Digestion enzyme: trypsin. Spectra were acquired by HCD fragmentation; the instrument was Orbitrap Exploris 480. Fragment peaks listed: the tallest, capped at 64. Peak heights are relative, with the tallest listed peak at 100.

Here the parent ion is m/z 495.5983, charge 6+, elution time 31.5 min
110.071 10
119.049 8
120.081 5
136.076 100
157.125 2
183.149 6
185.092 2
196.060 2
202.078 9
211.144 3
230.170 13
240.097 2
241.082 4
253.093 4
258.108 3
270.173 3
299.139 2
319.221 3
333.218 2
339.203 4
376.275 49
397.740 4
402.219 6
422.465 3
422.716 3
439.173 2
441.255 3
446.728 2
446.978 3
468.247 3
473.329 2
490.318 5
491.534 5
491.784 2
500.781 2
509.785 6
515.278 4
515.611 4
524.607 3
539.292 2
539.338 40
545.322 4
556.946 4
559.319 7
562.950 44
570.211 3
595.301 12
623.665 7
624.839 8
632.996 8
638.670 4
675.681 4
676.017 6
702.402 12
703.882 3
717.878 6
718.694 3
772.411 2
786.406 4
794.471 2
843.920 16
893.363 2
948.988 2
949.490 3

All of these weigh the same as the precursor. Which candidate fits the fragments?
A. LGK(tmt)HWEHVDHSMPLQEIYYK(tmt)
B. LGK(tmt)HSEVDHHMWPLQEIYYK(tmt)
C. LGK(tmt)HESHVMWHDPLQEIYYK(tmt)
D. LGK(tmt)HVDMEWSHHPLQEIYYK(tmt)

C, peptide LGK(tmt)HESHVMWHDPLQEIYYK(tmt). Matches among the b and y ions: 13 for A, 13 for B, 21 for C and 12 for D.

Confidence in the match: confident, 99%
Fragment matches: 110.071: Imm-H, 136.076: Imm-Y, 183.149: internal-PL-CO, 211.144: internal-PL, 230.170: intact tag, 240.097: internal-QE-H2O, 253.093: internal-HD, 258.108: internal-QE, 270.173: y(2)++, 333.218: b(4)++, 339.203: internal-PLQ, 376.275: y(1)+, 397.740: b(5)++, 439.173: internal-WHD, 441.255: b(6)++, 468.247: internal-PLQE, 500.781: b(7)-H2O++, 509.785: b(7)++, 524.607: b(11)+++, 539.338: y(2)+, 559.319: b(8)++, 562.950: b(12)+++, 570.211: internal-MWHD, 595.301: b(13)+++, 624.839: b(9)++, 632.996: b(14)+++, 675.681: b(15)+++, 676.017: b(15)+++ isotope, 702.402: y(3)+, 717.878: b(10)++, 718.694: b(16)+++, 786.406: b(11)++, 794.471: b(5)+, 843.920: b(12)++, 948.988: b(14)++, 949.490: b(14)++ isotope